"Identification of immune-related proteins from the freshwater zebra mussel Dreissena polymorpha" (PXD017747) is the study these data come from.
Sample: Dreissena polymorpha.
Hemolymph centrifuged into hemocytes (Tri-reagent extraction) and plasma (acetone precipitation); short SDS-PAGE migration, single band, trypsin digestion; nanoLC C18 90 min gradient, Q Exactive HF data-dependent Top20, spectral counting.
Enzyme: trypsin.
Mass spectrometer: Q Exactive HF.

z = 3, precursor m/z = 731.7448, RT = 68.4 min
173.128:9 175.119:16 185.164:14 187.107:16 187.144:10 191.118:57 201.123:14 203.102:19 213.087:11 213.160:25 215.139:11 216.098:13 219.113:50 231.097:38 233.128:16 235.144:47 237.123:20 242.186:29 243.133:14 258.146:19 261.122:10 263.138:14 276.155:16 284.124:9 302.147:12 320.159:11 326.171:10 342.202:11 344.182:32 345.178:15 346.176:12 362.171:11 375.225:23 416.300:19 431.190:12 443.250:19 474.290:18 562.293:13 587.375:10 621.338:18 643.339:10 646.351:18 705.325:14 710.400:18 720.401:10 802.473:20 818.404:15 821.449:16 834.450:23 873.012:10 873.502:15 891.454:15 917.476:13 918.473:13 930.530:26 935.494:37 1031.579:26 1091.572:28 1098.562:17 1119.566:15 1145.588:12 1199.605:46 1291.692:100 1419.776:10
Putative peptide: FATELVLKPYTGASQIVVEK
Conf.: very high
Matched intensity: 61%
Cleavages seen: 14 of 19
Source protein: Uncharacterized protein (DPMN_187041, A0A9D4I8P9)
Measured neutral mass: 2192.213 Da
Annotated peaks: int LV-CO 185.164, a2 191.118, int TE-CO 203.102, int TE-H2O 213.087, int LV 213.160, int EL-CO 215.139, int SQ 216.098, b2 219.113, int TE 231.097, int PY-CO 233.128, int LK 242.186, int EL 243.133, y2-H2O 258.146, int PY 261.122, y2 276.155, b3-H2O 302.147, b3 320.159, int TEL-H2O 326.171, int ELV 342.202, int TEL 344.182, int PYT 362.171, y3 375.225, b4-H2O 431.190, b8-NH3++ 443.250, y4 474.290, b5 562.293, y5 587.375, b6-H2O 643.339, y12++ 646.351, y13++ 710.400, y7 802.473, y16++ 873.012, y8 873.502, y9 930.530, y10 1031.579, y12 1291.692, y13 1419.776